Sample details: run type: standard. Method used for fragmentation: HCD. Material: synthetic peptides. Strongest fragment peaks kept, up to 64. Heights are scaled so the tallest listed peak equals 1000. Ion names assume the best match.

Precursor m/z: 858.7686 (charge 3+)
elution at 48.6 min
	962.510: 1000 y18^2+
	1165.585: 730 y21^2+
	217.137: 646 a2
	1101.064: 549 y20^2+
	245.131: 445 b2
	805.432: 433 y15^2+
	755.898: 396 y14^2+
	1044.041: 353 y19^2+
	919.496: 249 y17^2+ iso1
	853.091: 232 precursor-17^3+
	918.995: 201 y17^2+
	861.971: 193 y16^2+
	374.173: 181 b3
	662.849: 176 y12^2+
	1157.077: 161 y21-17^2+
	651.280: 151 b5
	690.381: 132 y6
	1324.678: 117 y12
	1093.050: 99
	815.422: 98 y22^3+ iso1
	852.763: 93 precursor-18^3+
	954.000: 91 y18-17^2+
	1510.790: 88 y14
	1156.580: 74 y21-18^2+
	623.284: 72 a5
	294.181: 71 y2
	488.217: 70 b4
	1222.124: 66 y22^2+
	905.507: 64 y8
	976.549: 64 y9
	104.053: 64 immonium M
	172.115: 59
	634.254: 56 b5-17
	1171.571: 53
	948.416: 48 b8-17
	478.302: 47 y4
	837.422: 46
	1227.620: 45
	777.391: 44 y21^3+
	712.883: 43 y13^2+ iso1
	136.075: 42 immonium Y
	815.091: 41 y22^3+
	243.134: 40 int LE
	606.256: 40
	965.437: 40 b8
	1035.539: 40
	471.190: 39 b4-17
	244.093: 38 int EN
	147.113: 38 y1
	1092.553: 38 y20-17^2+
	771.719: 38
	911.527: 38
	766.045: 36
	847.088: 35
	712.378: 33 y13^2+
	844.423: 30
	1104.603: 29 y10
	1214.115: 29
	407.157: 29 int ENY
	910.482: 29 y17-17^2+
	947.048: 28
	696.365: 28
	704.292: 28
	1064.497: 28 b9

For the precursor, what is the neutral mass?
2573.284 Da, where the mass equals 3 times (m/z − 1.00728).

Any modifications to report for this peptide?
No reportable modification.

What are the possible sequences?
MLENYSNLVSVGYQASKPDALFK - firm